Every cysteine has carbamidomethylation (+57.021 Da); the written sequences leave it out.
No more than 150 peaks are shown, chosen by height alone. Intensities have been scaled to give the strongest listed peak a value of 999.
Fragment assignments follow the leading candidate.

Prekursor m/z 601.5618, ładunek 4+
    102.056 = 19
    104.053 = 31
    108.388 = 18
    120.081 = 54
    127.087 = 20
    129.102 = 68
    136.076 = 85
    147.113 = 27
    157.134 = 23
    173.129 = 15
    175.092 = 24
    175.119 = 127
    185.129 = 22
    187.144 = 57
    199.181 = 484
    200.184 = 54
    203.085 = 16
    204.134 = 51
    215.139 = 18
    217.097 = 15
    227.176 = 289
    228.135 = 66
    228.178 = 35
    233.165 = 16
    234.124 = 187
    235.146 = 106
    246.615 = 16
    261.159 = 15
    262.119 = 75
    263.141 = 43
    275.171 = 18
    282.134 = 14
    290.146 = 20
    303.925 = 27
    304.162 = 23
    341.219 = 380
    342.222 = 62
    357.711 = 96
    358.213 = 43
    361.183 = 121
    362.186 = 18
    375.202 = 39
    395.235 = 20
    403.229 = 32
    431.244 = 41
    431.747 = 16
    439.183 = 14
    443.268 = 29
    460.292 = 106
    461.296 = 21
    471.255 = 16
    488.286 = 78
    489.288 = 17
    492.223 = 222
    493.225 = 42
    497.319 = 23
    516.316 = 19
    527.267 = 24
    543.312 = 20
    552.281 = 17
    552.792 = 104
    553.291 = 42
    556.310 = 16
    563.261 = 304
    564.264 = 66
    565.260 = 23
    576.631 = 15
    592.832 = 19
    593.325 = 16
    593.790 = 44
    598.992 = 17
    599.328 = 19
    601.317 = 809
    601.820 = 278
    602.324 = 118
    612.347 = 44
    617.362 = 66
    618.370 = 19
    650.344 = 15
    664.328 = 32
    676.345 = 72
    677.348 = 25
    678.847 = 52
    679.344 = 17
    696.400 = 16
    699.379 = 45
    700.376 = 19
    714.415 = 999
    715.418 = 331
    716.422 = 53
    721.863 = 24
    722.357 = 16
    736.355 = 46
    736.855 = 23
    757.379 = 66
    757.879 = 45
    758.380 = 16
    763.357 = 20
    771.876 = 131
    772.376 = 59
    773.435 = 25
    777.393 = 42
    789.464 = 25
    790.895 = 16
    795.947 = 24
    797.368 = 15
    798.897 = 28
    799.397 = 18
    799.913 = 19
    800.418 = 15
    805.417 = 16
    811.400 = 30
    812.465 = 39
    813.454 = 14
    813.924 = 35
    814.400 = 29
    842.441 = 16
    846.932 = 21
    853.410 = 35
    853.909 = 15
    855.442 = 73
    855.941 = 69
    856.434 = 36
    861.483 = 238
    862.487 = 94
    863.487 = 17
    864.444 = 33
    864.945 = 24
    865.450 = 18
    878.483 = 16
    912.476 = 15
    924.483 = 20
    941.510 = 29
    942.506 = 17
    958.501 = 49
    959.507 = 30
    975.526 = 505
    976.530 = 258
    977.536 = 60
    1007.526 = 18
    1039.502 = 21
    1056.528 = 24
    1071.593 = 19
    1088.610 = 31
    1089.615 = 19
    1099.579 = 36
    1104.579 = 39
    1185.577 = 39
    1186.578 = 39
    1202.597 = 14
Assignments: y1 = 175.119, y2 = 290.146, y3 = 361.183, y4 = 492.223, y4 2+ = 246.615, y5 = 563.261, y5 2+ = 282.134, y6 = 676.345, y7 = 777.393, b4 = 497.319, b5 = 612.347, b6 = 699.379, b7 = 812.465, b8 = 941.510, b8 2+ = 471.255, b9 = 1056.528, b10 = 1185.577, b12 2+ = 721.863, b13 2+ = 757.379, b14 2+ = 813.924, b15 2+ = 864.444, b15 3+ = 576.631, b8-NH3 = 924.483, b9-NH3 = 1039.502, b15-H2O 2+ = 855.442, b16-NH3 2+ = 912.476, immonium E = 102.056, immonium M = 104.053, y3 isotope = 362.186, y4 isotope = 493.225, y5 isotope = 564.264, y6 isotope = 677.348, b13 2+ isotope = 757.879, b13 2+ 2nd isotope = 758.380, b15-H2O 2+ isotope = 855.941, b15 2+ isotope = 864.945, b15 2+ 2nd isotope = 865.450, b8 isotope = 942.506, b10 isotope = 1186.578
Candidate peptides:
1. QRVIDSLEDEKEALTLAMADR	0.99
PTMs: none | Chemical formula: C100H171N29O37S | Calculated monoisotopic mass: 2402.2111 Da | Share of listed intensity explained: 19% | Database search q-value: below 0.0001 | Protein: Synemin (Synm, Q70IV5) | Observed mass: 2402.218 Da | Order taken from the database: Q1-I4, K11-E12
Probable co-eluting peptide: LLNFPTIVER (2+, m/z 601.35): b2 = 227.176, y2 = 304.162, b3 = 341.219, y3 = 403.229, b4 = 488.286, y4 = 516.316, y5 = 617.362, y6 = 714.415, y7 = 861.483, y8 = 975.526, y9 = 1088.610

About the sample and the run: Source organism: Mus musculus. The sample: genotype: wild type; health: healthy. The protease used was trypsin. Setup: Q Exactive HF-X, HCD.